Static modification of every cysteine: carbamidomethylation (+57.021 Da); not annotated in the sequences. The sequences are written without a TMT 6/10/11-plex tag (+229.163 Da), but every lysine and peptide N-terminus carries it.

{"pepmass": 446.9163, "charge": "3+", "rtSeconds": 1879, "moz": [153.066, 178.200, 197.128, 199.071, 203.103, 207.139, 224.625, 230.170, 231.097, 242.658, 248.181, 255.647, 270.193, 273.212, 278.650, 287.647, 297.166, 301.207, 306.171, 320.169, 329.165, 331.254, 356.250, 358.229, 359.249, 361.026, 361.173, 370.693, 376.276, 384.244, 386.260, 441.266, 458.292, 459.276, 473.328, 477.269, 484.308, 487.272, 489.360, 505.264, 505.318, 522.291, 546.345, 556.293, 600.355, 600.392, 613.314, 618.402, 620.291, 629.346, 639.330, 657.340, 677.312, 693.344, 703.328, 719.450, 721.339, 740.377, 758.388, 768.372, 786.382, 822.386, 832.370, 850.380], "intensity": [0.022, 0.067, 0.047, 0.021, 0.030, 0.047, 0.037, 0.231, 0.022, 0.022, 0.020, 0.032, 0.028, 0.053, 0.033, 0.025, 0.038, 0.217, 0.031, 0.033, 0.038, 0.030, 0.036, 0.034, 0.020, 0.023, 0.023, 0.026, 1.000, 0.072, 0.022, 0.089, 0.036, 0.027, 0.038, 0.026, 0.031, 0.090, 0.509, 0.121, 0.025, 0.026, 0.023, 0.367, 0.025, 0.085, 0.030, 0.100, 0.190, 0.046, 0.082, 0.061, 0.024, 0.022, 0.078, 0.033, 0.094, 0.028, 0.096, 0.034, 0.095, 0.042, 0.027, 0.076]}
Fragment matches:
mz,ion
376.276,y1 +K
489.360,y2 +I
618.402,y3 +E
719.450,y4 +T
301.207,b1 +A
505.264,b3 +M[+15.9949]G
620.291,b4 +D
721.339,b5 +T
850.380,b6 +E
359.249,y1-NH3
600.392,y3-H2O
384.244,b2-CH4SO
441.266,b3-CH4SO
556.293,b4-CH4SO
657.340,b5-CH4SO
703.328,b5-H2O
786.382,b6-CH4SO
832.370,b6-H2O
273.212,a1
477.269,a3
693.344,a5
822.386,a6
203.103,int. TE-CO
231.097,int. TE
230.170,intact tag
Top hit: AM[+15.9949]GDTEIK
Confidence in the match: almost certain, 99%
Runners-up: -
Modifications: oxidation on M2 | Molecular formula: C51[13C]8H101N11[15N]2O19S | Calculated mass: 1337.7266 Da | Bond coverage: 6 of 7 | Protein match: Coatomer subunit beta' (Copb2, O55029) | Taxon: Mus musculus | Order not shown by the fragments: M2-G3

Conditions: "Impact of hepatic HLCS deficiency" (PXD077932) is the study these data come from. Sample from Mus musculus. The sample: run type: fraction series; material: liver; genotype: Hlcs floxed; time: 24 h fasted; tmt mix: eGFP-injected control and iCre-injected Hlcs liver knockout; fraction: 19. Protease: trypsin. Which instrument and fragmentation? Orbitrap Fusion Lumos and HCD.